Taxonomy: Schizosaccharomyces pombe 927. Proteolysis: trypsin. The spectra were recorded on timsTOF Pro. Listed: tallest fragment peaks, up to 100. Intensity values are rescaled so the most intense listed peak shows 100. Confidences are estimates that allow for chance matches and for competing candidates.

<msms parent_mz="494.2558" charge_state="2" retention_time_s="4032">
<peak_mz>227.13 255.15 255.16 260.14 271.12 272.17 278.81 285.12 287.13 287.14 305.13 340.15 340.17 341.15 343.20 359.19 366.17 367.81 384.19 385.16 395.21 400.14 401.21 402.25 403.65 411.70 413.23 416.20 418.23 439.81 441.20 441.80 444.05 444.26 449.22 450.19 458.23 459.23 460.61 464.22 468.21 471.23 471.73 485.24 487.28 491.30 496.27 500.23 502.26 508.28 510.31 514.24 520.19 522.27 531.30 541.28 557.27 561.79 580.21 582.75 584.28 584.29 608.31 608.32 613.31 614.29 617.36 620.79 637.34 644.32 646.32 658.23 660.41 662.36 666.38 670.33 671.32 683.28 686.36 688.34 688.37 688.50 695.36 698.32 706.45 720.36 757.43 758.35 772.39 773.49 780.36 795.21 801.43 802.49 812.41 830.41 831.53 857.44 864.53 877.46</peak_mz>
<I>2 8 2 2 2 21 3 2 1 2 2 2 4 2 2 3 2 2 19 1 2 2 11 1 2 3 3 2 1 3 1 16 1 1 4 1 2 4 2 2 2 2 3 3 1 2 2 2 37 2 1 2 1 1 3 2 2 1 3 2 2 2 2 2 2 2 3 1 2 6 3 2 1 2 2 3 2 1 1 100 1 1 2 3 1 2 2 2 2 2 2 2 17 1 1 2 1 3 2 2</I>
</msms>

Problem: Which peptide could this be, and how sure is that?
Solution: WIWTPER
Estimated confidence: probable

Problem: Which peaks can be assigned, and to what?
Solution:
401.21 → y3
502.26 → y4
688.34 → y5
801.43 → y6
287.13 → y2-NH3
384.19 → y3-NH3
485.24 → y4-NH3
670.33 → y5-H2O
671.32 → y5-NH3
272.17 → a2

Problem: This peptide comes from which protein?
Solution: Uncharacterized dipeptidase C3A11.10c (SPAC3A11.10c, O14124), residues 46 to 52.

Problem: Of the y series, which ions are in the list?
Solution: y3, y4, y5 and y6.

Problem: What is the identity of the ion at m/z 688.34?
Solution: m/z 688.34 is labelled y5, which refers to the last 5 residues (WTPER), charge 1+.